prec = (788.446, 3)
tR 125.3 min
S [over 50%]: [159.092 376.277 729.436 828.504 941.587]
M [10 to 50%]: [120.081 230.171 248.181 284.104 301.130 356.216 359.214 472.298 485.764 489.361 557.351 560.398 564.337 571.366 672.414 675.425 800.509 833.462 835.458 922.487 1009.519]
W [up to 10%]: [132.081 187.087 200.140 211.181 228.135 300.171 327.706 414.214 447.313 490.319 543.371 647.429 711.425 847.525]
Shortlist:
* [+229.1629]-ELVTGVLWNLSSC[+57.0215]DALK[+229.1629]: 99%
Molecular formula: C100[13C]8H177N23[15N]2O31S; Matched intensity: 82%; Backbone bonds with an ion: 14 of 16; Protein's organism: Mus musculus; Order taken from the database: W8-L10
Peak annotations: 376.277 y1 | 489.361 y2 | 560.398 y3 | 675.425 y4 | 835.458 y5 | 922.487 y6 | 1009.519 y7 | 359.214 b1 | 472.298 b2 | 571.366 b3 | 672.414 b4 | 729.436 b5 | 828.504 b6 | 941.587 b7 | 711.425 b5-H2O | 543.371 a3 | 800.509 a6 | 200.140 int NL-CO | 228.135 int NL | 300.171 int LW | 301.130 int WN | 414.214 int LWN | 159.092 Imm-W | 230.171 cleaved tag

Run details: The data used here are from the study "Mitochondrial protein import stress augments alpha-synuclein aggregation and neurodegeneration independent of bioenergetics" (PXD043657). Species: Mus musculus. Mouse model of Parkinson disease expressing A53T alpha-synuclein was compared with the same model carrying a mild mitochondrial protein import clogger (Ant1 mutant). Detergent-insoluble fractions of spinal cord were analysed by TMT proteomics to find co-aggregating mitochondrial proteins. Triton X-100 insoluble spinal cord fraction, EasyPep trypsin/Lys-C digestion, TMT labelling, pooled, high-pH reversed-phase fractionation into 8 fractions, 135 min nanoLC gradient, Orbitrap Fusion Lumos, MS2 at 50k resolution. Proteolytic enzyme: trypsin. Run on Orbitrap Fusion Lumos.